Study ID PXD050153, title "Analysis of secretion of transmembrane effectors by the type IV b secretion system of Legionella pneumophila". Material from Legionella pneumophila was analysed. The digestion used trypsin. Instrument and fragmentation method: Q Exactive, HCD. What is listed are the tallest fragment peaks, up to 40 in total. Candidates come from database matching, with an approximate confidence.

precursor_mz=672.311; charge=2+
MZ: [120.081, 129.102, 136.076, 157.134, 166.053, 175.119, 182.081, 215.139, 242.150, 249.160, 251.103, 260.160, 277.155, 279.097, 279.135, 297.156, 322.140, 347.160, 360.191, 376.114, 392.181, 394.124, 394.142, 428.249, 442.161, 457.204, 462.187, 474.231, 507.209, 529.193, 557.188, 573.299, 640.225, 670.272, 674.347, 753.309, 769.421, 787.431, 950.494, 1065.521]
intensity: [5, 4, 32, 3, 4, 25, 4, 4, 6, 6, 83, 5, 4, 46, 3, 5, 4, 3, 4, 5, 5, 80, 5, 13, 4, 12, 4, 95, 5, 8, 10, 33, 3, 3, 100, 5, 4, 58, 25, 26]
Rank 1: DYDYLTVPSDR
Match confidence: secure
Modified residues: none; Formula: C59H86N14O22; Theoretical neutral mass: 1342.6041 Da; Explained intensity: 89%; Observed mass: 1342.607 Da
Ion assignments:
mz,ion
136.076,immonium Y
175.119,y1
215.139,LT internal
249.160,YL-CO internal
251.103,a2
277.155,YL internal
279.097,b2
376.114,b3-H2O
392.181,DYL internal
394.124,b3
442.161,YDY internal
457.204,y4-NH3
474.231,y4
529.193,a4
557.188,b4
573.299,y5
670.272,b5
674.347,y6
753.309,b6-H2O
769.421,y7-H2O
787.431,y7
950.494,y8
1065.521,y9